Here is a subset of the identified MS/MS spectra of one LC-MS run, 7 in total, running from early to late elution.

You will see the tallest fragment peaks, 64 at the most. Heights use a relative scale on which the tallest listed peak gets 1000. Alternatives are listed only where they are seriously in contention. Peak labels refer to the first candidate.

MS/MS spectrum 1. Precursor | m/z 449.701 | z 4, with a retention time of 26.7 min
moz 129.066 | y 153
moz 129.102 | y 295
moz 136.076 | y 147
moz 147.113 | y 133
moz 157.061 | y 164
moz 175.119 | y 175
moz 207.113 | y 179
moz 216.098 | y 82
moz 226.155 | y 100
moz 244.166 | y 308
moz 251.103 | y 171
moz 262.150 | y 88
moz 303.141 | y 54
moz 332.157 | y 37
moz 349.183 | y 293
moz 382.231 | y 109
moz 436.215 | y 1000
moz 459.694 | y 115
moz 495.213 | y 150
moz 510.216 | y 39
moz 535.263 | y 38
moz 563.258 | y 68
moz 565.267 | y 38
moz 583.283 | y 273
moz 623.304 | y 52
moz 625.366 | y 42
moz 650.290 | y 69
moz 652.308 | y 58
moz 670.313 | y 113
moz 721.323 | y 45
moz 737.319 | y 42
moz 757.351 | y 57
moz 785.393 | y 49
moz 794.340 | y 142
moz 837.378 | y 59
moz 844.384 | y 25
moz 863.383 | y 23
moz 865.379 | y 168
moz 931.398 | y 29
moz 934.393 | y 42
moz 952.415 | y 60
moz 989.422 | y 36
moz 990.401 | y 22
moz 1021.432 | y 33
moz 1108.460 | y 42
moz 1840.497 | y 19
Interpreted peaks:
m/z 436.215: y(4)
m/z 349.183: y(3)
m/z 583.283: y(5)
m/z 175.119: y(1)
m/z 251.103: a(2)
m/z 865.379: b(8)
m/z 129.066: internal GA
m/z 136.076: imm(Y)
m/z 794.340: b(7)
m/z 670.313: y(6)
m/z 262.150: y(2)
m/z 216.098: internal QS
m/z 650.290: b(5)
m/z 563.258: b(4)
m/z 952.415: b(9)
m/z 652.308: y(6)-H2O
m/z 757.351: y(7)
m/z 737.319: b(6)
m/z 934.393: b(9)-H2O
m/z 1108.460: b(11)-H2O
m/z 535.263: a(4)
m/z 565.267: y(5)-H2O
m/z 332.157: y(3)-NH3
m/z 1021.432: b(10)-H2O
m/z 931.398: y(9)
m/z 844.384: y(8)
Top hit: DYRQSSGASSSSFSSSR (0.99)
Formula: C71H110N24O31 | Calculated monoisotopic mass: 1794.7769 Da

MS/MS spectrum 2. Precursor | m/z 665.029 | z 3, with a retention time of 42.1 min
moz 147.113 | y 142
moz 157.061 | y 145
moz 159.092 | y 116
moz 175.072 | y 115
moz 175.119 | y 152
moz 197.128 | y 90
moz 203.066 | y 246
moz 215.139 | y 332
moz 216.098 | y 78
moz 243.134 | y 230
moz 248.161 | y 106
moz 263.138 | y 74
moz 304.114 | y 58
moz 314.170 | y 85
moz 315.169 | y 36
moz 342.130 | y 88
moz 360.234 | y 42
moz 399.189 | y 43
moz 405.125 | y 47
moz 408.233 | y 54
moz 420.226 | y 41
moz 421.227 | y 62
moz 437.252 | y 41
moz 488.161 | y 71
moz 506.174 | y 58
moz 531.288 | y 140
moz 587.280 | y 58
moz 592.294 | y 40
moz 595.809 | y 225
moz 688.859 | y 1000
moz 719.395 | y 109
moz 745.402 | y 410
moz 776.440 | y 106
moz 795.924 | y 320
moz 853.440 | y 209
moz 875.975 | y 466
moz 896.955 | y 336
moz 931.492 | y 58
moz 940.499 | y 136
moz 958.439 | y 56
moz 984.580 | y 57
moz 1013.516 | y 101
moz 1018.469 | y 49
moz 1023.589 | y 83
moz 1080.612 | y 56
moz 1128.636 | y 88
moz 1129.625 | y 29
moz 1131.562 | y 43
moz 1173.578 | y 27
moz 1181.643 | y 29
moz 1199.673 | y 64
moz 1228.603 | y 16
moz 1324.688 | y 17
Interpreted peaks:
m/z 875.975: y(14)(2+)
m/z 215.139: a(2)
m/z 243.134: b(2)
m/z 147.113: y(1)
m/z 940.499: y(15)(2+)
m/z 719.395: y(11)(2+)
m/z 314.170: b(3)
m/z 931.492: y(15)-H2O(2+)
Top hit: LEAELLQIEERHQEKK (0.90)
Formula: C86H145N25O29 | Calculated monoisotopic mass: 1992.0640 Da

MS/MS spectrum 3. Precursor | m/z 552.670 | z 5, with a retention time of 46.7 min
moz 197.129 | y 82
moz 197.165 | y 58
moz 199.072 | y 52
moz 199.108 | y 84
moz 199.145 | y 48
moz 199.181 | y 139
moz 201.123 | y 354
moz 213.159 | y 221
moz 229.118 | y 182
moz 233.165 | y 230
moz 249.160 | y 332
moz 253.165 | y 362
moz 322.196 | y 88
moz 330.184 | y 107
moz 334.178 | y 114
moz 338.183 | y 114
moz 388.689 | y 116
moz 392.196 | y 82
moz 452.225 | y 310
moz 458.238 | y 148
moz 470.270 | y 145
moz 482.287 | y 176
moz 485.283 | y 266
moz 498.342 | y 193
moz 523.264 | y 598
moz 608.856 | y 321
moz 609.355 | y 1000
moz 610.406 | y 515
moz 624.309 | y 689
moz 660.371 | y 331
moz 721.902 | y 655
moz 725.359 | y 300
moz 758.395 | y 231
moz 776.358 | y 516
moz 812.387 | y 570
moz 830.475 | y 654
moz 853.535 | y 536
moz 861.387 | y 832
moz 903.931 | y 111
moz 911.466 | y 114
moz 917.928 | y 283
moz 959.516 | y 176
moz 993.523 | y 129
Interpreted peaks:
m/z 861.387: b(14)(2+)
m/z 624.309: y(5)
m/z 523.264: y(4)
m/z 812.387: y(7)
m/z 452.225: y(3)
m/z 725.359: y(6)
m/z 917.928: b(15)(2+)
m/z 338.183: y(2)
Top hit: ERRDGVNKDYEETELISTTANYR (0.90)
Formula: C115H183N35O44 | Calculated monoisotopic mass: 2758.3158 Da

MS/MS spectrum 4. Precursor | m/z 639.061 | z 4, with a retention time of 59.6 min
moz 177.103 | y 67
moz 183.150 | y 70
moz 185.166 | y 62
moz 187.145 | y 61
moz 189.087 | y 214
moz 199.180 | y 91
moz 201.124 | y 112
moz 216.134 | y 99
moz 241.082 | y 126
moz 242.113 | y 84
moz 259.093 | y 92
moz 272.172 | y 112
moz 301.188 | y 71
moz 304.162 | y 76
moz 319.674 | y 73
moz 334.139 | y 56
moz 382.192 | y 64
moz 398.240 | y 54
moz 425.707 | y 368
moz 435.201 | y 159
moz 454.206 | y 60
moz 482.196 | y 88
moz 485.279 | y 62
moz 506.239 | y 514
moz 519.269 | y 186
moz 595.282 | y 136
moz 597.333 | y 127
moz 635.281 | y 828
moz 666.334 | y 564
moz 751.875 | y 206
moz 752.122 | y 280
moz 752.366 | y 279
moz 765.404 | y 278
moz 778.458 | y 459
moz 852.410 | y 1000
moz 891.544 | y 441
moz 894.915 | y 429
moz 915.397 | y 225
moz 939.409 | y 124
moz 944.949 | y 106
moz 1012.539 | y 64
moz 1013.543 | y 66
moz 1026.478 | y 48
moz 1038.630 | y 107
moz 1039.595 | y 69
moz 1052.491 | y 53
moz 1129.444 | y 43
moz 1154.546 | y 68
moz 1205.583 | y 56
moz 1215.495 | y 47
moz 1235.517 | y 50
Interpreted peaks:
m/z 852.410: b(14)(2+)
m/z 635.281: y(5)
m/z 666.334: b(6)
m/z 506.239: y(4)
m/z 894.915: y(14)(2+)
m/z 425.707: y(7)(2+)
m/z 765.404: b(7)
m/z 519.269: b(5)
m/z 435.201: y(3)
m/z 216.134: internal SK
m/z 304.162: y(2)
m/z 382.192: y(6)(2+)
Top hit: SRGFAFVYFERIDDSKEAMER (0.90)
Formula: C113H169N31O35S | Calculated monoisotopic mass: 2552.2118 Da

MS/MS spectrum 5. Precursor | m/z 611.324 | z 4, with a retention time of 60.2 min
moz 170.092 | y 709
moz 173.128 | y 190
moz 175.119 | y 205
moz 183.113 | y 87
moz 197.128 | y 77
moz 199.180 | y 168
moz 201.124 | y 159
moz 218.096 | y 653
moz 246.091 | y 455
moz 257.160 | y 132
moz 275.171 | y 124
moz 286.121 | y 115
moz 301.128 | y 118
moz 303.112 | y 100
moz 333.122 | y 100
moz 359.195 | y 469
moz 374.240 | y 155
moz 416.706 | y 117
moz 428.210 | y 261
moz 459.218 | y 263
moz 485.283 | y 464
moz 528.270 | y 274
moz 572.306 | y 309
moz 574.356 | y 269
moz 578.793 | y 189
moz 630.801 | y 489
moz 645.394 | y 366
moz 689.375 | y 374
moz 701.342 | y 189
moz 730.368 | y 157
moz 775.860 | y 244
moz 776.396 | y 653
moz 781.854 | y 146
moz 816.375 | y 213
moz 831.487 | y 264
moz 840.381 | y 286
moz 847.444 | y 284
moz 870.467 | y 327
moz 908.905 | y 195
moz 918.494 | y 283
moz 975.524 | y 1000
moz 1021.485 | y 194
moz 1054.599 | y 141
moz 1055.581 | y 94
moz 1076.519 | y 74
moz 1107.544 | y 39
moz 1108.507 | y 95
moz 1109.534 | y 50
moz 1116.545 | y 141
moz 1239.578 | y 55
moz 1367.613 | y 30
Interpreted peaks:
m/z 630.801: y(11)(2+)
m/z 359.195: y(6)(2+)
m/z 870.467: b(8)
m/z 175.119: y(1)
m/z 730.368: y(13)(2+)
m/z 416.706: y(7)(2+)
Top hit: LESRALAEIAKAELDDTPMRGR (0.90)
Formula: C102H176N32O35S | Calculated monoisotopic mass: 2441.2697 Da

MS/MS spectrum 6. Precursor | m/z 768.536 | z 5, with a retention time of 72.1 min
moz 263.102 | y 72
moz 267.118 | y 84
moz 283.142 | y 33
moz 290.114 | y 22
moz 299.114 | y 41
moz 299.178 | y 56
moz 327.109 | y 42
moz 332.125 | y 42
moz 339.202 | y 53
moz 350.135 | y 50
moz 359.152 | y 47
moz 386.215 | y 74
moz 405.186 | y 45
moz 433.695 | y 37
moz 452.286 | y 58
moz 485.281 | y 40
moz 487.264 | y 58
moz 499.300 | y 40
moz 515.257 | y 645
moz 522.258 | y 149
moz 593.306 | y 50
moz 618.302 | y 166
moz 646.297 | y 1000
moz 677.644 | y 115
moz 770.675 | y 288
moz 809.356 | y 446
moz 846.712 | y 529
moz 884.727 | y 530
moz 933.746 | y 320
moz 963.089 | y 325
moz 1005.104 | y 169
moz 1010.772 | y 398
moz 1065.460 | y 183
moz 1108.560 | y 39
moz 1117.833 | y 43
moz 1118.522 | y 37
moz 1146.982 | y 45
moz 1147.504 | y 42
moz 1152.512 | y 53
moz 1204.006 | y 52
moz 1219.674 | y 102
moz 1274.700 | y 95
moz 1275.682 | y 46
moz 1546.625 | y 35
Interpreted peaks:
m/z 646.297: b(6)
m/z 515.257: b(5)
m/z 884.727: y(20)(3+)
m/z 809.356: b(7)
m/z 1010.772: y(24)(3+)
m/z 933.746: y(21)(3+)
m/z 618.302: a(6)
m/z 522.258: y(8)(2+)
m/z 677.644: y(15)(3+)
m/z 386.215: b(4)
m/z 263.102: internal FD
m/z 487.264: a(5)
m/z 1204.006: y(18)-NH3(2+)
m/z 593.306: y(5)
m/z 350.135: internal SFD
m/z 405.186: b(7)(2+)
m/z 332.125: internal AEM
m/z 433.695: b(8)(2+)
Top hit: RSAAEMYGSSFDLDYDFQRDYYDRMYSYPAR (0.90)
Formula: C170H236N44O55S2 | Calculated monoisotopic mass: 3837.6464 Da

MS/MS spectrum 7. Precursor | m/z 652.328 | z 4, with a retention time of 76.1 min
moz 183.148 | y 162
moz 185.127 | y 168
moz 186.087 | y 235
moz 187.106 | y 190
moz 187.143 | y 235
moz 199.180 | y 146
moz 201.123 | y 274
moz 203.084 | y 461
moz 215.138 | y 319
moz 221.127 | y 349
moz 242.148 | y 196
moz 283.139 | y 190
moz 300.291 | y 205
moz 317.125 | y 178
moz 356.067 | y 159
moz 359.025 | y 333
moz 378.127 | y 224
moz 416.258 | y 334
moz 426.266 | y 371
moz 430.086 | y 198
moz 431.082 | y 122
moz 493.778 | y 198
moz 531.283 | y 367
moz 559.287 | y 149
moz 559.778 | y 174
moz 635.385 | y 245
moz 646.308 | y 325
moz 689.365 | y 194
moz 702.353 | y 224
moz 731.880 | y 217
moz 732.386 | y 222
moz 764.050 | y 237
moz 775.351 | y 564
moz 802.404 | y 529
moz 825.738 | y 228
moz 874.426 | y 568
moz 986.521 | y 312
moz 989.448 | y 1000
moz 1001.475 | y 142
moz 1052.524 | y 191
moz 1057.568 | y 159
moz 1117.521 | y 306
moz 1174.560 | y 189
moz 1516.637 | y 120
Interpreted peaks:
m/z 989.448: y(8)
m/z 874.426: y(7)
m/z 775.351: y(6)
m/z 203.084: b(2)
m/z 531.283: y(4)
m/z 416.258: y(3)
m/z 646.308: y(5)
m/z 1117.521: y(9)
m/z 764.050: y(20)(3+)
m/z 825.738: y(22)(3+)
m/z 1052.524: y(18)(2+)
m/z 317.125: b(3)
Top hit: MANSVTDLRVTGMLKDVEDDLQR (0.90)
Formula: C107H184N32O39S2 | Calculated monoisotopic mass: 2605.2840 Da

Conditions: Sampled organism(s): Mus musculus. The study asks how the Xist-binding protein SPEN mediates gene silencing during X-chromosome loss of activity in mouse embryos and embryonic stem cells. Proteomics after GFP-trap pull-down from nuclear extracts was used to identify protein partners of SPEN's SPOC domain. Experimental condition: material: nuclear extract; extract: GFP-trap immunoprecipitate. The proteins had been digested by trypsin. Which instrument and fragmentation? Q Exactive HF-X and HCD.